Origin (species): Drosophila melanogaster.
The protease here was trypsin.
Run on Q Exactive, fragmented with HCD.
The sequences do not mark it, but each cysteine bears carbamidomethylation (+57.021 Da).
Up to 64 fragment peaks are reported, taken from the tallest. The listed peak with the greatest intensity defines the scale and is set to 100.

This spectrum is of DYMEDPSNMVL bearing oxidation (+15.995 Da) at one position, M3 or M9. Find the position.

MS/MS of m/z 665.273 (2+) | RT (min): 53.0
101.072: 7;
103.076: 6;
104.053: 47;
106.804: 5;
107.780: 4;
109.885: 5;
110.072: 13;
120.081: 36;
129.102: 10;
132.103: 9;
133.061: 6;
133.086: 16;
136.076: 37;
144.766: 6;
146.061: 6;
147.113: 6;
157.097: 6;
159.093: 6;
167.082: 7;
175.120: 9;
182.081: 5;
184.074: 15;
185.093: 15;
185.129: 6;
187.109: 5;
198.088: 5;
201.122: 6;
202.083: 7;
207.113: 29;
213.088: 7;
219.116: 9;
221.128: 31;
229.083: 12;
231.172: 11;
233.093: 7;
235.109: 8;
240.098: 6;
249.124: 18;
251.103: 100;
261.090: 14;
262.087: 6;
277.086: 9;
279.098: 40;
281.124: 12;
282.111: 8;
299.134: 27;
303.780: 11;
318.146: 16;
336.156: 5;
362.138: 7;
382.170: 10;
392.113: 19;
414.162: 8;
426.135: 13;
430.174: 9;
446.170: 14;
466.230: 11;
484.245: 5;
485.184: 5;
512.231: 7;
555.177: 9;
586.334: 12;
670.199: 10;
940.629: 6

Position of the modification: M3. Written out: DYM[Oxidation]EDPSNMVL. Ion evidence (b3 at 426.135, b4 at 555.177 and b5 at 670.199) fits M3, not M9.

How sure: 0.99
Peak identities: {"251.103": "a2", "104.053": "imm. M", "279.098": "b2", "136.076": "imm. Y", "299.134": "int. PSN", "392.113": "int. M[Oxidation]ED", "261.090": "b2-H2O", "426.135": "b3", "281.124": "int. PSN-H2O", "231.172": "y2", "670.199": "b5", "430.174": "int. PSNM", "555.177": "b4", "132.103": "y1", "414.162": "int. DPSN", "362.138": "b3-CH4SO"}